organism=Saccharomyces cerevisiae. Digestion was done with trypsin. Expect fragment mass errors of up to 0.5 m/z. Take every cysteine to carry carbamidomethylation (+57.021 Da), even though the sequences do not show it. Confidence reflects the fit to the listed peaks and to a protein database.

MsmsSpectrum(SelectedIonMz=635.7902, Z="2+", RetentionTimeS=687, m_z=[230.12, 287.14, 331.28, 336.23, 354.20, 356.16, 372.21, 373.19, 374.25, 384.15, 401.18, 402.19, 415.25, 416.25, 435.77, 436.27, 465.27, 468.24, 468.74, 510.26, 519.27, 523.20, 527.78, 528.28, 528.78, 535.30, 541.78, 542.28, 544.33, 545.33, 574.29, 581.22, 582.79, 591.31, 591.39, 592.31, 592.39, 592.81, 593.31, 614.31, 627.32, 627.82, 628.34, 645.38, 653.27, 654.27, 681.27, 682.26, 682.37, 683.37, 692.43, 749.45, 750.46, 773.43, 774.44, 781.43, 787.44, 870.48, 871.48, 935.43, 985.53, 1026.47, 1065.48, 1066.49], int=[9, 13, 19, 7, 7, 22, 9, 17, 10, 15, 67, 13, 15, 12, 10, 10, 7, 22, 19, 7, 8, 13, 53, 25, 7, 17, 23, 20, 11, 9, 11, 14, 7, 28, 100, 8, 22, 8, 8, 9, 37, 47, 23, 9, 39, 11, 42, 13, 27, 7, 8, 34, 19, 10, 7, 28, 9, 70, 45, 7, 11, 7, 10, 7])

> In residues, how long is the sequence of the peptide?
Residues: 12.

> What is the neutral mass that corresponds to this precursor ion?
1269.566 Da = 2 × (m/z − 1.00728).

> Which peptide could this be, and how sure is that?
NDGNPQTHAFVA (99%)

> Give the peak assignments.
ion	m/z
y3	336.23
y5	544.33
y6	645.38
y7	773.43
y8	870.48
y8^2+	435.77
b2	230.12
b3	287.14
b4	401.18
b9	935.43
b11^2+	591.39
b4-NH3	384.15
b10-NH3	1065.48
a4	373.19
b4 isotope	402.19
y8 isotope	871.48
b10-NH3 isotope	1066.49

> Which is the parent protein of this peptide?
Aconitate hydratase, mitochondrial (ACO1, P19414), residues 477 to 488.

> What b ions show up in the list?
b2, b3, b4, b9 and b11.

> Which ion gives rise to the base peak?
The peak at m/z 591.39 comes from b11^2+, that is, the first 11 residues (NDGNPQTHAFV), charge 2+.